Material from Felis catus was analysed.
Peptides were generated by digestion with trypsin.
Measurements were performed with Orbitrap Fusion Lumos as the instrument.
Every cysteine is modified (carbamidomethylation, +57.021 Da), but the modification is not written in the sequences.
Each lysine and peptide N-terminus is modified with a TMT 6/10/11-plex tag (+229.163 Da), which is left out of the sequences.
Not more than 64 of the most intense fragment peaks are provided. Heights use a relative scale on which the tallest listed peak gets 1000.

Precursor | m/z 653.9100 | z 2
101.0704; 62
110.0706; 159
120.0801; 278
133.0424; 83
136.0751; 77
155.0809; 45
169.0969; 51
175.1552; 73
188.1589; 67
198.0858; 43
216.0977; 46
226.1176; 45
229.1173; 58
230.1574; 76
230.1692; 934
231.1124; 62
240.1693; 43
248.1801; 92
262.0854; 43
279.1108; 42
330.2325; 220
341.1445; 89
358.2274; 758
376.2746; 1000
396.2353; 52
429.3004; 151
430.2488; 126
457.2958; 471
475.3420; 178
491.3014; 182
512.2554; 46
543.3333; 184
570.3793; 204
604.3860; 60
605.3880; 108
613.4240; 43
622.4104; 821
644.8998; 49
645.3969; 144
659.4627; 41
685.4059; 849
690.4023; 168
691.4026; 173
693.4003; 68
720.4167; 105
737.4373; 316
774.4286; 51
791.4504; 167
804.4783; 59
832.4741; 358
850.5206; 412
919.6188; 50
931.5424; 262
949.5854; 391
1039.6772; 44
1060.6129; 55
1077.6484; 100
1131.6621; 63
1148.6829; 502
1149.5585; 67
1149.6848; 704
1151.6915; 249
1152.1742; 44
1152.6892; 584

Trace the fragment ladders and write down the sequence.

For precursor m/z 653.9100 and charge 2+: neutral mass 1305.805 Da.

The y series goes from the C-terminus, and its starting value is water plus a proton (19.018):
y1 376.2746: +357.2568 = K(+229.16)
y2 475.3420: +99.0674 = V
y3 622.4104: +147.0684 = F
y4 737.4373: +115.0269 = D
y5 850.5206: +113.0833 = L/I
y6 949.5854: +99.0648 = V
From the final y ion to the whole peptide (MH+): 357.23 = Q with the terminal +229.16

We read the b series from the N-terminus, starting from a proton (1.007):
b1 358.2274: +357.2201 = Q with the terminal +229.16
b2 457.2958: +99.0684 = V
b3 570.3793: +113.0835 = L/I
b4 685.4059: +115.0266 = D
b5 832.4741: +147.0682 = F
b6 931.5424: +99.0683 = V
Remaining mass between the last b ion and MH+ - H2O: 357.26 = K(+229.16)

The matched peptide reads QVLDFVK and has a calculated mass of 1305.806 Da. The masses do not tell L from I, so that choice is not read from the ladders.

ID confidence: 0.99
Peak assignments: 101.0704: immonium Q, 120.0801: immonium F, 229.1173: internal LD, 230.1692: intact tag, 330.2325: a1, 358.2274: b1, 376.2746: y1, 429.3004: a2, 457.2958: b2, 475.3420: y2, 570.3793: b3, 605.3880: y3-NH3, 622.4104: y3, 644.8998: prec-H2O 2+, 645.3969: prec-NH3 2+, 685.4059: b4, 720.4167: y4-NH3, 737.4373: y4, 804.4783: a5, 832.4741: b5, 850.5206: y5, 931.5424: b6, 949.5854: y6
Likely co-fragmented peptide: AELFTQSCADLDK (3+, m/z 652.68): 430.2488: b2, 491.3014: y2, 543.3333: b3, 604.3860: y3, 690.4023: b4, 791.4504: b5